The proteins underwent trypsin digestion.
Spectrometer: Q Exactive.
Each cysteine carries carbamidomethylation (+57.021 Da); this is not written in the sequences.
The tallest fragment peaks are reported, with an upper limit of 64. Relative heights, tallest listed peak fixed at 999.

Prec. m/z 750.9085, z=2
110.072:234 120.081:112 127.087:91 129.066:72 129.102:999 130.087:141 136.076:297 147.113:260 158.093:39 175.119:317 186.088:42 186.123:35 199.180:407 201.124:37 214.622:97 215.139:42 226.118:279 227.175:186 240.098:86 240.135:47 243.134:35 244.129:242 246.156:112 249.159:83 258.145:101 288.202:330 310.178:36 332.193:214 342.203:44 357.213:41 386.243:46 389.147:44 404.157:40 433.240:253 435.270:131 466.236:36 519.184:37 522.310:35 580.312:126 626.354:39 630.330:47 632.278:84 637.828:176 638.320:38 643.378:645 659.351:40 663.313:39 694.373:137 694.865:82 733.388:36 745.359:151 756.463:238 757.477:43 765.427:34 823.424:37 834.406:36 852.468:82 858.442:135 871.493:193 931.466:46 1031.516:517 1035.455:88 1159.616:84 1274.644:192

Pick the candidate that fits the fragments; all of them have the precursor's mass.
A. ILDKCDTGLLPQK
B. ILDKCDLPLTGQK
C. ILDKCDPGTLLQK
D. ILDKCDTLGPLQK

Best fit: B

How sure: 99%
Peaks accounted for:
ion	m/z
y1-H2O	129.102
y1-NH3	130.087
y1	147.113
int GQ-CO	158.093
int GQ	186.088
a2	199.180
int LT	215.139
b2	227.175
int DK	244.129
y2-NH3	258.145
y3	332.193
b3	342.203
int LDK	357.213
int CDL	389.147
int DKC	404.157
y4	433.240
int DKCD	519.184
y10 2+	580.312
y6-NH3	626.354
b5	630.330
y11 2+	637.828
y6	643.378
y12 2+	694.373
b6	745.359
y7	756.463
b7	858.442
y8	871.493
y9	1031.516
y10	1159.616
y11	1274.644